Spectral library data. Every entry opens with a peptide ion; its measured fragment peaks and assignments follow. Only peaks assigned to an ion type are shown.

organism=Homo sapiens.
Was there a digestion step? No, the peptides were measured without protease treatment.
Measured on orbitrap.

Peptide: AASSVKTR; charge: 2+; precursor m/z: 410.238
115.0872,24 [a2]
143.0819,19 [b2]
159.0763,1 [int(AS)]
175.0723,1 [int(SS)]
175.1194,13 [y1]
212.1032,1 [b3-18]
230.1140,3 [b3]
276.1670,4 [y2]
295.6854,7 [y5^2]
299.1357,3 [b4-18]
330.1965,6 [y6-18^2]
365.7133,1 [y7-18^2]
404.2629,16 [y3]
503.3325,12 [y4]
590.3647,18 [y5]
659.3812,2 [y6-18]
677.3951,100 [y6]
748.4352,30 [y7]
819.4717,66 [precursor]
Estimated confidence: 99%

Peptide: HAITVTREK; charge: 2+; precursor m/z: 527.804
74.0595,2 [immonium T]
84.0450,2 [immonium E-18]
84.0814,4 [immonium K-17]
86.0972,3 [immonium L/I]
102.0560,2 [immonium E]
110.0719,40 [immonium H]
129.1025,5 [y1-18]
130.0868,1 [y1-17]
147.1132,2 [y1]
181.1087,17 [a2]
197.1289,3 [int(IT-18)]
201.1241,1 [int(TV)]
209.1036,51 [b2]
215.1399,2 [int(IT)]
304.1774,11 [b3-18]
322.1876,8 [b3]
405.2258,2 [b4-18]
423.2381,1 [b4]
533.3080,3 [y4]
632.3748,4 [y5]
716.3940,2 [y6-17]
733.4210,31 [y6]
828.4891,1 [y7-18]
829.4778,3 [y7-17]
846.5050,63 [y7]
900.5212,2 [y8-17]
908.4974,4 [b8]
917.5430,37 [y8]
1054.6016,100 [precursor]
Estimated confidence: 99%

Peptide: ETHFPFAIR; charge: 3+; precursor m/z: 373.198
84.0449,4 [immonium E-18]
86.0973,14 [immonium L/I]
102.0556,3 [a1]
110.0719,9 [immonium H]
120.0812,100 [immonium F]
157.1340,10 [int(AI-28)]
158.0930,4 [y1-17]
175.1194,36 [y1]
185.1296,4 [int(AI)]
239.1153,3 [int(TH)]
271.1776,5 [y2-17]
288.2036,32 [y2]
302.1869,3 [y5^2]
342.2169,3 [y3-17]
350.1465,47 [b3-18]
359.2409,98 [y3]
368.1565,10 [b3]
497.2152,84 [b4-18]
506.3109,28 [y4]
515.2252,6 [b4]
594.2680,12 [b5-18]
603.3617,11 [y5]
Estimated confidence: 99%